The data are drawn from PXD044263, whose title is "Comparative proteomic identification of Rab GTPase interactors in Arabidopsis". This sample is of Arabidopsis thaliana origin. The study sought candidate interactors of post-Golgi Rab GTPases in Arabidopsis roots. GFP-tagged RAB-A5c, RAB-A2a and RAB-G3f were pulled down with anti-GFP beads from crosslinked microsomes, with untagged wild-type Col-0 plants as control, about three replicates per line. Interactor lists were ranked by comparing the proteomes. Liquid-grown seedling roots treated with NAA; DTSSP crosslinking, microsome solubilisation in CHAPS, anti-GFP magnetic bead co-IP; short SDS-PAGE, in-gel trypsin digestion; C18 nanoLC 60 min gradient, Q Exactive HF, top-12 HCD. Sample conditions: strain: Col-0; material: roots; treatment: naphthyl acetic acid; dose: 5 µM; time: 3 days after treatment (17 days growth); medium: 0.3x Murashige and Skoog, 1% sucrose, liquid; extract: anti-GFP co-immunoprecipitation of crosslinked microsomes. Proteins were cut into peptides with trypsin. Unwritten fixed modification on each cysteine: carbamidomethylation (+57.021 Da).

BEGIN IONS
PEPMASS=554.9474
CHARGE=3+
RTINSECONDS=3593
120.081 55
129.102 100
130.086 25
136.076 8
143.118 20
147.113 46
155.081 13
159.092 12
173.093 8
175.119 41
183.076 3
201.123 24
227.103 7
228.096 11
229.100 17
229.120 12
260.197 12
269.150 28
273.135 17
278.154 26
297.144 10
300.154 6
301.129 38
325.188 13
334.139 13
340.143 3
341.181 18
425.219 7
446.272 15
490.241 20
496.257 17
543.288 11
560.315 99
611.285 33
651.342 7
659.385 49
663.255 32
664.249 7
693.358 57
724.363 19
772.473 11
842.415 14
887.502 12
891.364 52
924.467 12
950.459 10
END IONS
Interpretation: HYSSMGLDLVNGTIR, probability 99%
Formula: C71H115N21O23S | Theoretical neutral mass: 1661.8195 Da | Intensity explained: 36% | Measured neutral mass: 1661.820 Da | Order taken from the database: H1-Y2, S3-G6, G12-I14
Peak identities: 560.315 is y5, 891.364 is b8, 659.385 is y6, 175.119 is y1, 301.129 is b2, 663.255 is b6, 273.135 is a2, 446.272 is y4, 887.502 is y8, 772.473 is y7, 543.288 is y5-NH3, 136.076 is imm(Y)